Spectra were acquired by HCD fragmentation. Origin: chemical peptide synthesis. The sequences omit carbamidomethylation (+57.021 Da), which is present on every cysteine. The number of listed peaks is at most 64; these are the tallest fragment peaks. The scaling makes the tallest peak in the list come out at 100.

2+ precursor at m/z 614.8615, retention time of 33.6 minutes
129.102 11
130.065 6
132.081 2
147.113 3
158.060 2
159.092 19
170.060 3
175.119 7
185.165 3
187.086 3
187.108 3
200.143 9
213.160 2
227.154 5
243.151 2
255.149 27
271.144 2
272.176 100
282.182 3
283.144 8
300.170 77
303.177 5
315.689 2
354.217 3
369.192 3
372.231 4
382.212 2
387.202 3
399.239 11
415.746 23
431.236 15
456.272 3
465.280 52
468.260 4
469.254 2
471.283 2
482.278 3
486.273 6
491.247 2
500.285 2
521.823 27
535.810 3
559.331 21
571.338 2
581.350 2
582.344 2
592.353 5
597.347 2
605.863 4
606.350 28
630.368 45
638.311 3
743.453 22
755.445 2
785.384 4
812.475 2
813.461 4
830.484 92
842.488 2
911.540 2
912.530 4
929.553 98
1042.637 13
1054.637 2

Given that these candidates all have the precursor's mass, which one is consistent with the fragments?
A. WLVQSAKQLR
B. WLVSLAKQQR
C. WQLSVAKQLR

Selected: B, WLVSLAKQQR.

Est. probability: 99%
Ions assigned:
m/z 159.09: imm(W)
m/z 175.12: y1+
m/z 185.17: int LV-CO
m/z 187.11: int VS
m/z 213.16: int LV
m/z 272.18: a2+
m/z 300.17: b2+
m/z 303.18: y2+
m/z 315.69: y5++
m/z 372.23: y6++
m/z 399.24: b3+
m/z 415.75: y7++
m/z 431.24: y3+
m/z 456.27: y8-H2O++
m/z 465.28: y8++
m/z 468.26: b4-H2O+
m/z 486.27: b4+
m/z 521.82: y9++
m/z 559.33: y4+
m/z 581.35: b5-H2O+
m/z 606.35: prec-NH3++
m/z 630.37: y5+
m/z 743.45: y6+
m/z 812.48: y7-H2O+
m/z 813.46: y7-NH3+
m/z 830.48: y7+
m/z 911.54: y8-H2O+
m/z 912.53: y8-NH3+
m/z 929.55: y8+
m/z 1042.64: y9+